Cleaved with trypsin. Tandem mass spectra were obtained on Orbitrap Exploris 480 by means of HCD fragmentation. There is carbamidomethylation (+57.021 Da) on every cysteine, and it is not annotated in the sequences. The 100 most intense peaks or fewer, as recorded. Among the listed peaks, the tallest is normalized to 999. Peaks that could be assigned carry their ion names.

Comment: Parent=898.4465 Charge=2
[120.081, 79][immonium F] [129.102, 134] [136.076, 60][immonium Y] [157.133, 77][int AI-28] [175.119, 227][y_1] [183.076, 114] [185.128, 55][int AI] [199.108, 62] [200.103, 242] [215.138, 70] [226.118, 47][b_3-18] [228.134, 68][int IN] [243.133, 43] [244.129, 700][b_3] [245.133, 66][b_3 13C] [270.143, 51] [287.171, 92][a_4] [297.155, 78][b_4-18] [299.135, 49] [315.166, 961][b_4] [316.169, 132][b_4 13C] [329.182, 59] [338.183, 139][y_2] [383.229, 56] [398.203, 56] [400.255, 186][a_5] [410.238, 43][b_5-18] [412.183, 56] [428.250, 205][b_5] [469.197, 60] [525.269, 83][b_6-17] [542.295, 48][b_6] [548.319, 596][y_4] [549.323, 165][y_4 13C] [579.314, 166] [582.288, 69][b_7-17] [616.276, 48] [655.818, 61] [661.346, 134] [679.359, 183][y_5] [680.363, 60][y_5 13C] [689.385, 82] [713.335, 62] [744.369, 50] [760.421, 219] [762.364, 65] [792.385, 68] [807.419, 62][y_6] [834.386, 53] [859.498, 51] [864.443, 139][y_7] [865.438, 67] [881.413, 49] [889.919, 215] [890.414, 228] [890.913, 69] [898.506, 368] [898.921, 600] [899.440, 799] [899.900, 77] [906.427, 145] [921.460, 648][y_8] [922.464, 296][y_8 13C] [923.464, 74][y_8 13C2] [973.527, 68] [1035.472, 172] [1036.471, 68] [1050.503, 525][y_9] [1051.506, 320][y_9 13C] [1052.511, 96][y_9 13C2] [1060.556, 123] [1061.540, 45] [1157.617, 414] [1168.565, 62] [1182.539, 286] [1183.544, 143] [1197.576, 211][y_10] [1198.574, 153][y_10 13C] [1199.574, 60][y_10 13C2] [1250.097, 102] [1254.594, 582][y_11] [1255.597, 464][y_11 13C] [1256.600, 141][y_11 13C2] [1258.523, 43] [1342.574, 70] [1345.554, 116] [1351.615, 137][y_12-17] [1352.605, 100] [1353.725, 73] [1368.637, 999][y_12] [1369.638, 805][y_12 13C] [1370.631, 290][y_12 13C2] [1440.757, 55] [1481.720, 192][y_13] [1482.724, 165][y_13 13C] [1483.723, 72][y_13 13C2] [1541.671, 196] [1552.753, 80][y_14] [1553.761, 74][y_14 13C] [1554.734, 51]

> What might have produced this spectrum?
SGVAINGFEGGQMPIYR, almost certain, 99%

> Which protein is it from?
Large ribosomal subunit protein uL15 (rplO, Q1MIC2, Rhizobium johnstonii), residues 42 to 58; the same sequence is also encoded elsewhere (other genes: 1).

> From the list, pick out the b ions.
b3, b4, b5 and b6.

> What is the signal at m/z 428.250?
Identity of m/z 428.250: b_5 - the first 5 residues (SGVAI), charge 1+.

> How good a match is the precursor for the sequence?
Using the theoretical m/z of 898.4434, one obtains an error of +3.4 ppm.